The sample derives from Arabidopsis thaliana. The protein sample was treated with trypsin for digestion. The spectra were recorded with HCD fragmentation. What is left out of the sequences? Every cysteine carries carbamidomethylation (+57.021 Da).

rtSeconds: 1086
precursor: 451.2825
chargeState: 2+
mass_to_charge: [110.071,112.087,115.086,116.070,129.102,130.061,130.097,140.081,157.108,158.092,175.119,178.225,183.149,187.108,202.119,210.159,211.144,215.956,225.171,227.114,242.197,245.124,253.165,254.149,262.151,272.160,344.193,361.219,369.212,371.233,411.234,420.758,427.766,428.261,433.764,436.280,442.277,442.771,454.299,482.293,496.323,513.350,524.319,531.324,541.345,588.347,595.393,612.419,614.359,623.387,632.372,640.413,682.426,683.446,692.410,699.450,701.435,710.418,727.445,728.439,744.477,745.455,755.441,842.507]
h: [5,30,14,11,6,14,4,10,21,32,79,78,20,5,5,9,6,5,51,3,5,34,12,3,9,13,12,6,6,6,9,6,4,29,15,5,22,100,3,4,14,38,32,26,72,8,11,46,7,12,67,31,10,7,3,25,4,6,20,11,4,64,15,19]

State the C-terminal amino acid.
R (arginine).

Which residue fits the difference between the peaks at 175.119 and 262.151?
gap=87.032; residue=serine (S); residue mass=87.032

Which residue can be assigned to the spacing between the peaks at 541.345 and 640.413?
The gap amounts to 99.068; the matching residue is valine (V) at residue mass 99.068.

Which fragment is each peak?
immonium R-NH3 112.087, y1-H2O 157.108, y1-NH3 158.092, y1 175.119, internal VS 187.108, a2 242.197, y2-NH3 245.124, b2-NH3 253.165, internal LTG-H2O 254.149, y2 262.151, internal LTG 272.160, y3-NH3 344.193, y3 361.219, b4-NH3 411.234, b4 428.261, precursor-H2O²⁺ 442.277, precursor-NH3²⁺ 442.771, a5 513.350, b5-NH3 524.319, y5 531.324, b5 541.345, a6 612.419, y6-H2O 614.359, b6-NH3 623.387, y6 632.372, b6 640.413, a7 699.450, b7-NH3 710.418, b7 727.445, y7 745.455

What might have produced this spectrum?
RLTGIVSR
How sure: 0.99

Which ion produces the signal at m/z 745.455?
That peak, m/z 745.455, is y7: the last 7 residues (LTGIVSR), charge 1+.